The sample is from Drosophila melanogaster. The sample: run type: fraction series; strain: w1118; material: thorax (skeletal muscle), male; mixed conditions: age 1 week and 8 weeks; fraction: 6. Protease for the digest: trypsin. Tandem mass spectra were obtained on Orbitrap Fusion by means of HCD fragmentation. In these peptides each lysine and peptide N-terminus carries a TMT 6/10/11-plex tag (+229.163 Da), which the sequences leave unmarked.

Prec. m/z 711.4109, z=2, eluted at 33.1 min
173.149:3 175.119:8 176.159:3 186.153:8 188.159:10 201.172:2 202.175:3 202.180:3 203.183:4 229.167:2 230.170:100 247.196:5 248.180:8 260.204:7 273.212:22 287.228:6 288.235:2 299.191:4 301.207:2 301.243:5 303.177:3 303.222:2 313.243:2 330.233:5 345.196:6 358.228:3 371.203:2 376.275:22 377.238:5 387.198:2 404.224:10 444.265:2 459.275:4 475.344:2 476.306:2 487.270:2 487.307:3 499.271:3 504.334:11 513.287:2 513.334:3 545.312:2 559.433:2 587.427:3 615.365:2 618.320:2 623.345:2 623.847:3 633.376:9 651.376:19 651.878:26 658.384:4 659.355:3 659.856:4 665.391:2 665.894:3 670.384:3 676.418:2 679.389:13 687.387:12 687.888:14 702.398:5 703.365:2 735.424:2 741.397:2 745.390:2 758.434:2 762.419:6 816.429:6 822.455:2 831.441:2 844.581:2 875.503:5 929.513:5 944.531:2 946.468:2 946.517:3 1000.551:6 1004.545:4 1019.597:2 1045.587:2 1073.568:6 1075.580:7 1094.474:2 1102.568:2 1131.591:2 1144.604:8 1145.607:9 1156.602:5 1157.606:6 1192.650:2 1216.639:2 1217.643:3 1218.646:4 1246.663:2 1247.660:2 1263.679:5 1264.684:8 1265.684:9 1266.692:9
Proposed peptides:
1) FVSTASSHK | 0.90
Mods: only the fixed ones
Elemental formula: C58[13C]8H106N14[15N]2O18
Calculated monoisotopic mass: 1420.8080 Da
Error: -0.5 ppm
Backbone bonds with an ion: 7 of 8
Protein: D.melanogaster coding region cloned by GAL4 enhancer trap line (Chchd3, Q24269)
Position in protein: 151-159
Precursor neutral mass: 1420.807 Da
Fragment matches: 230.170 (tag ion) | 376.275 (y1) | 377.238 (b1) | 476.306 (b2) | 513.334 (y2) | 735.424 (b5) | 758.434 (y5) | 822.455 (b6) | 946.517 (y7) | 1045.587 (y8)
Probable second peptide in the scan: DVTAESNVK [z=2] - 444.265 (b2) | 475.344 (y2) | 545.312 (b3) | 676.418 (y4) | 745.390 (b5) | 946.468 (b7)